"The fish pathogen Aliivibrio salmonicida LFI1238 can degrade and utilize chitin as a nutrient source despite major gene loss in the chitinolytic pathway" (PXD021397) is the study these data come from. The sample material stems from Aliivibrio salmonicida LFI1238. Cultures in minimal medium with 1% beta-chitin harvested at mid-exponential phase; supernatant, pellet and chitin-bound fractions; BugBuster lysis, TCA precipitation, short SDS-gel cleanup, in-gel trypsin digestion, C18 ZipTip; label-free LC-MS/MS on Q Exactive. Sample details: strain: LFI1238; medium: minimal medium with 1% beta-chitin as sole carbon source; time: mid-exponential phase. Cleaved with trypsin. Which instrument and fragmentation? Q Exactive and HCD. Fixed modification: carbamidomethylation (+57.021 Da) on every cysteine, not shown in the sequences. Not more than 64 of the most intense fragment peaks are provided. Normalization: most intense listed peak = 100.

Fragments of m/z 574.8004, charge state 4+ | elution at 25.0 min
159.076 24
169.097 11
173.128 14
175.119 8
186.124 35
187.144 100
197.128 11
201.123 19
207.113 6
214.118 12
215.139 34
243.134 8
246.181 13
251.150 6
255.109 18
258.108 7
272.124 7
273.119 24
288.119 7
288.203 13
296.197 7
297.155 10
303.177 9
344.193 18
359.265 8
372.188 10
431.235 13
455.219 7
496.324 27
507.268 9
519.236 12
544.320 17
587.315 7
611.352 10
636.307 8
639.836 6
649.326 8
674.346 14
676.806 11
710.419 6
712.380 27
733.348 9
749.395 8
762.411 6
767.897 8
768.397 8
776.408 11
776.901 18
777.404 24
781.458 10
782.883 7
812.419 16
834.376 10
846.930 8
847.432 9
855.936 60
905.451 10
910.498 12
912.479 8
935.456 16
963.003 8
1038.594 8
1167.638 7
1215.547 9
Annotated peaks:
b2	159.076
y2	246.181
b3-H2O	255.109
int. AEG	258.108
b3	273.119
int. SAE	288.119
a4	344.193
y3	359.265
b4	372.188
y4	496.324
y5	611.352
y11-NH3++	639.836
y6	710.419
y13++	712.380
y14-H2O++	767.897
y14-H2O++ isotope	768.397
y14++	776.901
y14++ isotope	777.404
y7	781.458
y15++	812.419
y16-H2O++	846.930
y16-H2O++ isotope	847.432
y16++	855.936
y8	910.498
y17++	912.479
y18++	963.003
y9	1038.594
y10	1167.638
Ranked matches:
#1 GTNVTISAEGAQEKEAVDHLVK (firm)
Chemical formula: C97H162N28O36 | Calculated mass: 2295.1707 Da | Mass error: +0.8 ppm | Source protein: Phosphocarrier protein HPr (ptsH, B6EJR0) | Residues: 58-79